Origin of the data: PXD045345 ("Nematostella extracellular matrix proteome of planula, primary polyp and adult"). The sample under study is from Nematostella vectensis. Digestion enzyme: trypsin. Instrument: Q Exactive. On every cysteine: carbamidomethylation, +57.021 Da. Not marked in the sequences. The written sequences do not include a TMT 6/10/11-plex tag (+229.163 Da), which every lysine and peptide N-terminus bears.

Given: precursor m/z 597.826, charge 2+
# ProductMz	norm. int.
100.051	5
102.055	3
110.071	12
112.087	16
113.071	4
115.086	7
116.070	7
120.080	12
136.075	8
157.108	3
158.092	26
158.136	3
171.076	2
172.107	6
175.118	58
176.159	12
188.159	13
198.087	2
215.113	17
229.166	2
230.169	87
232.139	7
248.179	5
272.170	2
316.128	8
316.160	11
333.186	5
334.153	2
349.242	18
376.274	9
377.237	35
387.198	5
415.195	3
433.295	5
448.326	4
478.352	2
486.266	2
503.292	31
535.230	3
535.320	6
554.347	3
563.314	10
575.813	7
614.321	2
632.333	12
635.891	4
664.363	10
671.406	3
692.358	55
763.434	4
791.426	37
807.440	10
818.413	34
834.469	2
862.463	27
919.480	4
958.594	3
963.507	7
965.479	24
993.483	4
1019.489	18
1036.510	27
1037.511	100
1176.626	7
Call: FWEVATGR - 99%
Modifications: only the fixed ones | Elemental formula: C53[13C]4H84N13[15N]O14 | Bond coverage: 7 of 7 | From protein: BOP1 N-terminal domain-containing protein (NEMVEDRAFT_v1g111097, A7SAP6) | Location: 306-313 | Taxon: Nematostella vectensis
Interpreted peaks:
mz,ion
230.169,tag ion
175.118,y1
692.358,b3
791.426,b4
377.237,b1
818.413,y7
503.292,y5
862.463,b5
158.092,y1-NH3
349.242,a1
215.113,y2-NH3
112.087,Imm-R-NH3
632.333,y6
120.080,Imm-F
316.160,y3-NH3
664.363,a3
563.314,b2
316.128,internal WE
232.139,y2
963.507,b6
535.320,a2
387.198,y4-NH3
333.186,y3
763.434,a4
415.195,internal WEV
157.108,y1-H2O
102.055,Imm-E
834.469,a5
614.321,y6-H2O
486.266,y5-NH3